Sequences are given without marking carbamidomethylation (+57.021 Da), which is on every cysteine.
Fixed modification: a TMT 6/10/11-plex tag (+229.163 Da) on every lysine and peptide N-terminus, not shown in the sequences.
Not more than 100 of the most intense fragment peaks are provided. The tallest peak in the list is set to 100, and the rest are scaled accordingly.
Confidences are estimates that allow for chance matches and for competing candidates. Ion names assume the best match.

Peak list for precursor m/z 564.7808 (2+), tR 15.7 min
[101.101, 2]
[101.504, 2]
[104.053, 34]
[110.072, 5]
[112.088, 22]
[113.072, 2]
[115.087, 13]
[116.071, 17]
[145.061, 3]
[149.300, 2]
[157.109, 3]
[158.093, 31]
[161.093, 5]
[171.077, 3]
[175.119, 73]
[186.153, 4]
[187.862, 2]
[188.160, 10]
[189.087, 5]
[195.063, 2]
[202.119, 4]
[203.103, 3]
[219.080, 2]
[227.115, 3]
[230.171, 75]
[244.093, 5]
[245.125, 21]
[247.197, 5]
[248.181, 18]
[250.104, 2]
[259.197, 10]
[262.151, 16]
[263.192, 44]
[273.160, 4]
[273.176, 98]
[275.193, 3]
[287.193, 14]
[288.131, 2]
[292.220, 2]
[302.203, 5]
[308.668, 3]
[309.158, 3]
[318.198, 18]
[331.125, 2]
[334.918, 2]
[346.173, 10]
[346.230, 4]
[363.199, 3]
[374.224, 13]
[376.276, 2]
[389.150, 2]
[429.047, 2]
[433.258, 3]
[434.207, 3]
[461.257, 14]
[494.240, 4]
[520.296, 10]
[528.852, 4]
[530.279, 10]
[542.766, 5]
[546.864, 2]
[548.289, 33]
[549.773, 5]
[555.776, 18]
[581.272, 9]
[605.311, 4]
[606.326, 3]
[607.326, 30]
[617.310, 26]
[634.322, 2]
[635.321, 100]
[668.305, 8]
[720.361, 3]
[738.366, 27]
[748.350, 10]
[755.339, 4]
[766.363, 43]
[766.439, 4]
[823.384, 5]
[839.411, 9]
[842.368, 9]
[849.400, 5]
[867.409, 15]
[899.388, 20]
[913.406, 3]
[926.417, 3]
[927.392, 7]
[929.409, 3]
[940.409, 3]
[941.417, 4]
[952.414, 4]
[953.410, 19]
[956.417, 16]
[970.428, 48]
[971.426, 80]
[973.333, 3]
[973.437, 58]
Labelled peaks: 175.12 is y(1) | 262.15 is y(2) | 363.20 is y(3) | 494.24 is y(4) | 581.27 is y(5) | 668.31 is y(6) | 755.34 is y(7) | 842.37 is y(8) | 287.19 is b(1) | 374.22 is b(2) | 461.26 is b(3) | 548.29 is b(4) | 635.32 is b(5) | 766.36 is b(6) | 867.41 is b(7) | 157.11 is y(1)-H2O | 158.09 is y(1)-NH3 | 245.13 is y(2)-NH3 | 346.17 is y(3)-NH3 | 530.28 is b(4)-H2O | 617.31 is b(5)-H2O | 748.35 is b(6)-H2O | 849.40 is b(7)-H2O | 259.20 is a(1) | 346.23 is a(2) | 433.26 is a(3) | 520.30 is a(4) | 607.33 is a(5) | 738.37 is a(6) | 839.41 is a(7) | 555.78 is parent-H2O²⁺ | 161.09 is TS-CO internal | 171.08 is TS-H2O internal | 189.09 is TS internal | 219.08 is SM internal | 104.05 is imm M | 112.09 is imm R-NH3 | 230.17 is tag ion
Likeliest peptide: GSSSSMTSR, almost certain
Share of listed intensity explained: 55%
Backbone bonds with an ion: 8 of 8
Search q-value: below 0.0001
Protein match: Desmin (Des, P31001)
Location: 44-52
Neutral mass: 1127.547 Da
Order not fixed by the main ion series: none

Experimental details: Species sampled: Mus musculus. Experimental condition: material: skeletal muscle. Proteins were cut into peptides with trypsin. The mass spectrometer was Q Exactive HF.